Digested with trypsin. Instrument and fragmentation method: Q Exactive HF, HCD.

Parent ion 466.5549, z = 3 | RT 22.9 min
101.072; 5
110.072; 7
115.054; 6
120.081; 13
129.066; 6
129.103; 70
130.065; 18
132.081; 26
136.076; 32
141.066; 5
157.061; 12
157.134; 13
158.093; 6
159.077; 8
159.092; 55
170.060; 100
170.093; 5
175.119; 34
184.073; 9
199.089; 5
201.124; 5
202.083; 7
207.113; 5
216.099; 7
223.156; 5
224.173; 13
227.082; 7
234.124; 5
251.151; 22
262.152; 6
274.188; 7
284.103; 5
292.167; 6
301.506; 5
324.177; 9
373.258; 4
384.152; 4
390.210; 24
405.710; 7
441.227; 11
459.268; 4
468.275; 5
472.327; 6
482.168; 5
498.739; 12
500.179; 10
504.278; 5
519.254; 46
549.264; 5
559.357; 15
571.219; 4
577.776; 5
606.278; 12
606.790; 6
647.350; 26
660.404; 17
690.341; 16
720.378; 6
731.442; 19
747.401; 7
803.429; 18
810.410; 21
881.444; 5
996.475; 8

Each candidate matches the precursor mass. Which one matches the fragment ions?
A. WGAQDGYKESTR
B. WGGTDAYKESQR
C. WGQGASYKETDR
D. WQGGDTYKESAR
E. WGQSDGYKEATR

B
Matched b and y ion counts: 3 for A, 14 for B, 3 for C, 2 for D and 3 for E.

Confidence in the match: secure, 99%
Fragment ions:
101.072 Q immonium
136.076 Y immonium
158.093 y1-NH3
159.092 W immonium
175.119 y1
216.099 internal GGT
324.177 y5 2+
390.210 y3
405.710 y6 2+
441.227 y7 2+
498.739 y8 2+
519.254 y4
549.264 y9 2+
577.776 y10 2+
606.278 y11 2+
647.350 y5
810.410 y6
881.444 y7
996.475 y8